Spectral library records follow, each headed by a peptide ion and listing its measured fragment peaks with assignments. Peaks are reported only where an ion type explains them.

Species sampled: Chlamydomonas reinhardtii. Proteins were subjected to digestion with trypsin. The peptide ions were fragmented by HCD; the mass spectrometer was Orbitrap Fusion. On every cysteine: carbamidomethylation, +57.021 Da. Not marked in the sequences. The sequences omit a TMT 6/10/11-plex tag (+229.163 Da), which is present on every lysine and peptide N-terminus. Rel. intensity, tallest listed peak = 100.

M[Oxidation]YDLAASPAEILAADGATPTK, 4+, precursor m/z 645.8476
[141.1024, 3] <internal PA-CO> / [169.0973, 8] <internal PA> / [230.1710, 4] <tag ion> / [244.0925, 4] <internal ADG> / [287.6920, 29] <y3(2+)> / [298.1400, 27] <internal PAE> /
[338.2156, 6] <y4(2+)> / [376.2759, 16] <y1> / [377.2064, 3] <b1> / [411.2238, 11] <internal PAEI> / [477.3246, 23] <y2> / [521.7895, 3] <y9-H2O(2+)> /
[524.3088, 7] <internal PAEIL> / [556.3651, 4] <y3-H2O> / [574.3771, 100] <y3> / [578.3309, 3] <y10-H2O(2+)> / [591.2977, 6] <b3-CH4SO> / [595.3459, 6] <internal PAEILA> /
[655.2969, 24] <b3> / [675.4248, 16] <y4> / [746.4678, 3] <y5> / [768.3812, 37] <b4> / [775.4209, 9] <b5-CH4SO> / [785.4756, 5] <y6-H2O> /
[803.4872, 7] <y6> / [839.4194, 35] <b5> / [846.4558, 8] <b6-CH4SO> / [900.5027, 5] <y7-H2O> / [910.4565, 28] <b6> / [918.5124, 6] <y7> /
[933.4933, 9] <b7-CH4SO> / [971.5364, 5] <y8-H2O> / [979.4805, 11] <b7-H2O> / [989.5482, 6] <y8> / [997.4886, 35] <b7> / [1042.5763, 4] <y9-H2O> /
[1060.5875, 6] <y9> / [1173.6698, 3] <y10> / [1294.6248, 6] <b10>
Confidence: 99%